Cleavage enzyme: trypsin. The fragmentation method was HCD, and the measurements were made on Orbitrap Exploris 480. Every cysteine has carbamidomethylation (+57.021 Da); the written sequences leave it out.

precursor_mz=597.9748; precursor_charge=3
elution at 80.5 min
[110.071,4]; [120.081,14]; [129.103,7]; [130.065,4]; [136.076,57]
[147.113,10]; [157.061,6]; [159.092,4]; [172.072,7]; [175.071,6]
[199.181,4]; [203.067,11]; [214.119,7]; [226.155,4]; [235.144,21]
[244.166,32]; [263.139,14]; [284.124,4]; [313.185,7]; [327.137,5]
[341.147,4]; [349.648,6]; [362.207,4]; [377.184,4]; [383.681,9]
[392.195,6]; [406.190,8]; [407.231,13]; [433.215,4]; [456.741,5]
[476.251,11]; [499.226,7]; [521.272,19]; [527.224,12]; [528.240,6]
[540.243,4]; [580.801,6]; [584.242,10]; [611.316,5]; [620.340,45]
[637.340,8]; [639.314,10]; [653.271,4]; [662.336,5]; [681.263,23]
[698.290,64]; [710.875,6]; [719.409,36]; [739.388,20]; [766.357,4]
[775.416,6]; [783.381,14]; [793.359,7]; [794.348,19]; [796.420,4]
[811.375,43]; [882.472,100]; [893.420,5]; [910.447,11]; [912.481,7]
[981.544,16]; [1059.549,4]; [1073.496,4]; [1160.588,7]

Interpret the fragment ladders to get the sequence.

Precursor neutral mass is 1790.903 Da (m/z 597.9748, charge state 3+).

y series, C-terminal end first, starting from the mass of water plus a proton (19.018):
y1 147.113: +128.095 = K
y2 244.166: +97.053 = P
y3 407.231: +163.065 = Y
y4 521.272: +114.041 = N
y5 620.340: +99.068 = V
y6 719.409: +99.069 = V
y7 882.472: +163.063 = Y
y8 981.544: +99.072 = V
MH+ - last y ion: 810.37 = unidentified residues

b series, read from the N-terminus, beginning at a proton (1.007):
b 284.124: +283.117 = a gap (could be P + W, in either order)
b 341.147: +57.023 = G
b 527.224: +186.077 = W
b 584.242: +57.018 = G
b 698.290: +114.048 = N
b 811.375: +113.085 = L/I
b 910.447: +99.072 = V
b 1073.496: +163.049 = Y

These steps get as far as [gap 283.117]GWGNLVYVVNYPK, leaving the gaps open. Any L could be I.

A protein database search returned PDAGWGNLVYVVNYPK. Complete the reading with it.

Gap 283.117 -> PDA (283.117)
Its calculated mass is 1790.899 Da, and the precursor gives 1790.903.

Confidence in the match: very high, 99%
Matched peaks: y7 882.472 | b7 698.290 | imm(Y) 136.076 | y5 620.340 | b8 811.375 | y6 719.409 | y2 244.166 | b7-NH3 681.263 | internal VY-CO 235.144 | b8-NH3 794.348 | y4 521.272 | y8 981.544 | internal VY 263.139 | a8 783.381 | y3 407.231 | b5 527.224 | b9 910.447 | internal YVVN 476.251 | y1 147.113 | b6 584.242 | internal GN 172.072 | internal VN 214.119 | internal VVN 313.185 | b8-H2O 793.359 | y1-H2O 129.103 | b9-NH3 893.420 | internal VYV 362.207 | b4 341.147 | b3 284.124 | internal VNY 377.184 | y2-H2O 226.155 | imm(W) 159.092 | b10 1073.496